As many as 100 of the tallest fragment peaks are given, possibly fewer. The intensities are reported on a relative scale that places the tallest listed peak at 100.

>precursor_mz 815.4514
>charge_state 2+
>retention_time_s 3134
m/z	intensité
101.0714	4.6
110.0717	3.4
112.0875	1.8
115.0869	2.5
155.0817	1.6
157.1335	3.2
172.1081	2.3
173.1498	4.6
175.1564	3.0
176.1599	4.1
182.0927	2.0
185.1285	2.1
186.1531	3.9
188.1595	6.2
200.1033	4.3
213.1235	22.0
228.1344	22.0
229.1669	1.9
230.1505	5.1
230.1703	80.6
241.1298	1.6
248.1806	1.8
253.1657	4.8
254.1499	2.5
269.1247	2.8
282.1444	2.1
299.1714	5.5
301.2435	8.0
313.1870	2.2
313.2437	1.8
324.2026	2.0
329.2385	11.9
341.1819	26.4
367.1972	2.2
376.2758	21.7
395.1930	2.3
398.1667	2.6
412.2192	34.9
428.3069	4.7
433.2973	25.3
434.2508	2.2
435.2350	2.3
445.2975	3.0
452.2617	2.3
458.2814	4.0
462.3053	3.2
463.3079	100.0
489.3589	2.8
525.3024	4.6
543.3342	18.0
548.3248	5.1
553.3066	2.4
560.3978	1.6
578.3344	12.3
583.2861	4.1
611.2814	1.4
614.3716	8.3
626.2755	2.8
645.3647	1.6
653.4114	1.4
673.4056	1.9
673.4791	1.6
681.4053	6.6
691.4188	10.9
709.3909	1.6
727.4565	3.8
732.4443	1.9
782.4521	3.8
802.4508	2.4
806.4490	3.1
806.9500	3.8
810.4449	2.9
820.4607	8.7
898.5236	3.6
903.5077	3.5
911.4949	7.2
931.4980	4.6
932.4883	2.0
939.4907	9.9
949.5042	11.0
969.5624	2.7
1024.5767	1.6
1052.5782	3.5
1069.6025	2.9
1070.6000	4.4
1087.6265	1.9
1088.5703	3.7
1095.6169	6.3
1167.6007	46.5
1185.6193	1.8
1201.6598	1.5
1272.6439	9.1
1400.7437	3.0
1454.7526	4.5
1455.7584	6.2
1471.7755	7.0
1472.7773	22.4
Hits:
* [+42.0106]-AVQALREELDSK[+229.1629]: very strong, 99%
Modifications: acetylation on the N-terminus and a TMT 6/10/11-plex tag on K12; Formula: C67[13C]4H121N18[15N]O24; Calculated monoisotopic mass: 1628.8936 Da; Mass error: -3.3 ppm; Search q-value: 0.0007; Protein's organism: Mus musculus; Neutral mass: 1628.888 Da; Order not shown by the fragments: A1-V2
Annotation:
463.3079 → y(2)
230.1703 → cleaved tag
1167.6007 → b(10)
412.2192 → b(4)
341.1819 → b(3)
228.1344 → internal VQ
213.1235 → b(2)
376.2758 → y(1)
578.3344 → y(3)
949.5042 → y(6)
691.4188 → y(4)
939.4907 → b(8)
820.4607 → y(5)
911.4949 → a(8)
681.4053 → b(6)
299.1714 → internal VQA
101.0714 → Q immonium
525.3024 → b(5)
931.4980 → y(6)-H2O
200.1033 → internal QA
806.9500 → precursor-H2O^2 M+1
782.4521 → a(7)
1088.5703 → y(7)-NH3
1052.5782 → b(9)
806.4490 → precursor-H2O^2
445.2975 → y(2)-H2O
810.4449 → b(7)
802.4508 → y(5)-H2O
553.3066 → y(7)^2
172.1081 → internal QA-CO
395.1930 → b(4)-NH3
313.1870 → a(3)
185.1285 → a(2)
673.4056 → y(4)-H2O
112.0875 → R-NH3 immonium
645.3647 → y(9)^2
1024.5767 → a(9)
709.3909 → y(10)^2
1201.6598 → y(8)-NH3
653.4114 → a(6)

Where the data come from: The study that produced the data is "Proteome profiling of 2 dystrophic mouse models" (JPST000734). Sample organism: Mus musculus. Conditions of this sample: strain: C57BL/6 background; material: tibialis anterior muscle; health: mixed: healthy and Duchenne muscular dystrophy models; time: 16 weeks of age; multiplexed genotypes: wild type, mdx, mdx52 (3 mice each); fraction: IEF fraction 25. Enzymatic digestion was performed using trypsin. Note that the data were acquired on Q Exactive with HCD fragmentation.